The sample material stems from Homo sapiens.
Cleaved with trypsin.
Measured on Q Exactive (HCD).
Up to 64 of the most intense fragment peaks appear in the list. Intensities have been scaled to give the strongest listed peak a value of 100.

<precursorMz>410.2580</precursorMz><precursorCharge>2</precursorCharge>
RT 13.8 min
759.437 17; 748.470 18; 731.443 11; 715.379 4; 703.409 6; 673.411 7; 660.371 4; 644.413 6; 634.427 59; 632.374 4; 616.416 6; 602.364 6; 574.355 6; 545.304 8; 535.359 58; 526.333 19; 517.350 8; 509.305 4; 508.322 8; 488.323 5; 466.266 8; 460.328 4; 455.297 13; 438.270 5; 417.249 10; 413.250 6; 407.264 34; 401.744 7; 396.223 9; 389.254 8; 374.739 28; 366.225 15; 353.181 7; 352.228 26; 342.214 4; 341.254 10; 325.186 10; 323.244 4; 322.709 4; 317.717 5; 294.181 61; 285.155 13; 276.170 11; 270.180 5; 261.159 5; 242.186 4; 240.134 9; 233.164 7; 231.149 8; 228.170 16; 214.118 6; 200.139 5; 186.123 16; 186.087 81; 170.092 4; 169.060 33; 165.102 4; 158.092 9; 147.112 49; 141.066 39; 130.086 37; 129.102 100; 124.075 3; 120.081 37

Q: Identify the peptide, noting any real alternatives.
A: ANVKIFK
Match probability: 99%

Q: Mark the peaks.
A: immonium F at 120.081 | y1-H2O at 129.102 | y1-NH3 at 130.086 | y1 at 147.112 | a2 at 158.092 | b2-NH3 at 169.060 | b2 at 186.087 | NV-CO internal at 186.123 | NV internal at 214.118 | VK internal at 228.170 | IF-CO internal at 233.164 | KI internal at 242.186 | IF internal at 261.159 | y2-H2O at 276.170 | b3 at 285.155 | y2 at 294.181 | y5++ at 317.717 | VKI internal at 341.254 | NVK internal at 342.214 | y6-NH3++ at 366.225 | y6++ at 374.739 | y3-H2O at 389.254 | b4-NH3 at 396.223 | precursor-NH3++ at 401.744 | y3 at 407.264 | b4 at 413.250 | NVKI internal at 455.297 | VKIF internal at 488.323 | b5-H2O at 508.322 | b5-NH3 at 509.305 | y4-H2O at 517.350 | b5 at 526.333 | y4 at 535.359 | y5 at 634.427 | y6-NH3 at 731.443 | y6 at 748.470

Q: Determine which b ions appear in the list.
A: b2, b3, b4 and b5.

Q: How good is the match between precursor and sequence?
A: Taking 410.2580 as the calculated m/z, the error equals 0.0 ppm.

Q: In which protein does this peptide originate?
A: Malate dehydrogenase, cytoplasmic (MDH1, P40925), residues 104 to 110.

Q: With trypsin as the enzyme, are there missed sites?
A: 1 found, after K4.